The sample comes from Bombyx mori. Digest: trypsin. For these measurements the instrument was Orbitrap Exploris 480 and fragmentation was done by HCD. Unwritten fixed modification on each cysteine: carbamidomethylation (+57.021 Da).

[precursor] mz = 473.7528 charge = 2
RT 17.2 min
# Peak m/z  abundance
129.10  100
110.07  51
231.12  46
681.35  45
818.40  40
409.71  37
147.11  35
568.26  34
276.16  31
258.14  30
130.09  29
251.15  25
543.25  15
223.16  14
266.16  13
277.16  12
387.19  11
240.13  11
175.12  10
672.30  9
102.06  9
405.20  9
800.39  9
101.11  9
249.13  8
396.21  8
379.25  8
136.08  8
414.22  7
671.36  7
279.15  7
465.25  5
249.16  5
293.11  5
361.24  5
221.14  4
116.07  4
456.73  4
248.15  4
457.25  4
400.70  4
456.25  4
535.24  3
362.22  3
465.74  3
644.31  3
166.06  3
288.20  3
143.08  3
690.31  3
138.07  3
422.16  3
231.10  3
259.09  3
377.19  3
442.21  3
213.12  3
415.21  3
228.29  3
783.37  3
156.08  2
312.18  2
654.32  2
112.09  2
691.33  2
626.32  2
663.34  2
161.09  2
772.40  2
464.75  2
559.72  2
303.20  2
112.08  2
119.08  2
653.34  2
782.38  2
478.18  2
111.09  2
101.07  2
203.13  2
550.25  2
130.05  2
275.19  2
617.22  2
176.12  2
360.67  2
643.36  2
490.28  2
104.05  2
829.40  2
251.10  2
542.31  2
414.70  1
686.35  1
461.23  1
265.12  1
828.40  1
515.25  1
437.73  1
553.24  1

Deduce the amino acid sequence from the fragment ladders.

For the precursor at m/z 473.7528 in charge state 2+, the neutral mass is 945.491 Da.

Take water plus a proton (19.018) as the start and read the y series from the C-terminus:
y1 147.11: +128.09 = K
y2 276.16: +129.05 = E
y3 405.20: +129.04 = E
y4 568.26: +163.06 = Y
y5 681.35: +113.09 = L/I
y6 818.40: +137.05 = H
Gap from the last y ion to MH+: 128.10 = K

b series, read from the N-terminus, starting from a proton (1.007):
b2 266.16: +265.15 = possibly H + K
b3 379.25: +113.09 = L/I
b4 542.31: +163.06 = Y
b6 800.39: +258.08 = a gap consistent with E + E
End of the b ladder to MH+ - H2O: 128.10 = K

Match = KHLYEEK, mass (calc.) = 945.492 Da. Telling L from I takes more than these masses.

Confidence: 99%
Peak annotations:
  101.11 a1
  102.06 immonium E
  110.07 immonium H
  129.10 y1-H2O
  130.09 y1-NH3
  136.08 immonium Y
  147.11 y1
  223.16 HL-CO internal
  231.10 EE-CO internal
  248.15 b2-H2O
  249.13 b2-NH3
  249.16 LY-CO internal
  251.15 HL internal
  258.14 y2-H2O
  259.09 EE internal
  265.12 YE-CO internal
  266.16 b2
  276.16 y2
  277.16 LY internal
  293.11 YE internal
  361.24 b3-H2O
  362.22 b3-NH3
  379.25 b3
  387.19 y3-H2O
  400.70 b6^2
  405.20 y3
  409.71 y6^2
  414.22 HLY internal
  422.16 YEE internal
  464.75 parent-H2O^2
  535.24 LYEE internal
  542.31 b4
  543.25 HLYE internal
  550.25 y4-H2O
  568.26 y4
  653.34 b5-H2O
  654.32 b5-NH3
  663.34 y5-H2O
  681.35 y5
  772.40 a6
  782.38 b6-H2O
  783.37 b6-NH3
  800.39 b6
  818.40 y6